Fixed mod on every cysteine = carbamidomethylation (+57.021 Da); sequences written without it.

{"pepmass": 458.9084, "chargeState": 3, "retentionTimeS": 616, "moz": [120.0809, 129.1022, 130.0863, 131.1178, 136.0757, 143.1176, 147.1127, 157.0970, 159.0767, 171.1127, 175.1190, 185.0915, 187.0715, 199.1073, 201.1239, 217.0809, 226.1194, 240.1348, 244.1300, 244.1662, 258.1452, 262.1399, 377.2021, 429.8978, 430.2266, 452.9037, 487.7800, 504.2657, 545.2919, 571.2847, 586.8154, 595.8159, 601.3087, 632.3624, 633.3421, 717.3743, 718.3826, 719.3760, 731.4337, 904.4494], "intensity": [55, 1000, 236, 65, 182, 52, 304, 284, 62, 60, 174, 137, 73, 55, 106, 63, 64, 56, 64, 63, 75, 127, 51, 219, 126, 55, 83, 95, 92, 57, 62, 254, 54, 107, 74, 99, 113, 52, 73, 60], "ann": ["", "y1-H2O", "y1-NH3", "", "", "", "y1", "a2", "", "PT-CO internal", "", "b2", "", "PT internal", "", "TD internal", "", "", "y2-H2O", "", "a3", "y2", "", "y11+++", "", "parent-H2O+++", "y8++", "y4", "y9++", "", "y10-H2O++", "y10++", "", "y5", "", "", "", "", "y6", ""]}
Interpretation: SPTDDKVKIEDK
ID confidence: 99%
Competing matches: none
Modifications: none
Elemental formula: C58H99N15O23
Error: -0.3 ppm
Matched intensity: 68%
Bonds covered: 9 of 11
Organism: Homo sapiens
Precursor neutral mass: 1373.703 Da

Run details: Species of origin: Homo sapiens. Proteolysis: trypsin. Which instrument and fragmentation? Orbitrap Exploris 480 and HCD.